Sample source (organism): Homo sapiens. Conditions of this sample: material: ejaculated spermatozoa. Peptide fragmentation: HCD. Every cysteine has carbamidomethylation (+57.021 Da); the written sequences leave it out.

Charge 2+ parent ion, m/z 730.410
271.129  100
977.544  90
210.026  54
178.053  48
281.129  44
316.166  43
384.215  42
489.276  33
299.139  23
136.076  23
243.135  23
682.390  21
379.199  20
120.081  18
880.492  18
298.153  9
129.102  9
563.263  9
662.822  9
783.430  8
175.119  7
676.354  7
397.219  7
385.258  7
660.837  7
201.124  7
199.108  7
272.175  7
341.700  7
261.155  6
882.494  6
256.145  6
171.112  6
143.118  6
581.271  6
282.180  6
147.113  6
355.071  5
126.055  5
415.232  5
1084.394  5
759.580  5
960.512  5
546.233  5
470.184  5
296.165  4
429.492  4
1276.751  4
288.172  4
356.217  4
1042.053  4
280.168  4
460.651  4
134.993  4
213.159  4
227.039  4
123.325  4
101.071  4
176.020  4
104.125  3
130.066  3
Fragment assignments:
m/z 175.119: y1 +R
m/z 272.175: y2 +P
m/z 385.258: y3 +I
m/z 682.390: y6 +PAE
m/z 341.700: y6(2+)
m/z 783.430: y7 +T
m/z 880.492: y8 +P
m/z 977.544: y9 +P
m/z 489.276: y9(2+)
m/z 271.129: b2 +[Acetyl]-VE
m/z 384.215: b3 +L
m/z 960.512: y9-17
m/z 243.135: a2
m/z 356.217: a3
m/z 171.112: internal PT-28
m/z 199.108: internal PT
m/z 213.159: internal LV
Sequence: [Acetyl]-VELVPPTPAEIPR, probability 0.99
Elemental formula: C67H110N16O20
Intensity explained: 45%
Measured neutral mass: 1458.805 Da
Order not fixed by the main ion series: V1-E2, P8-E10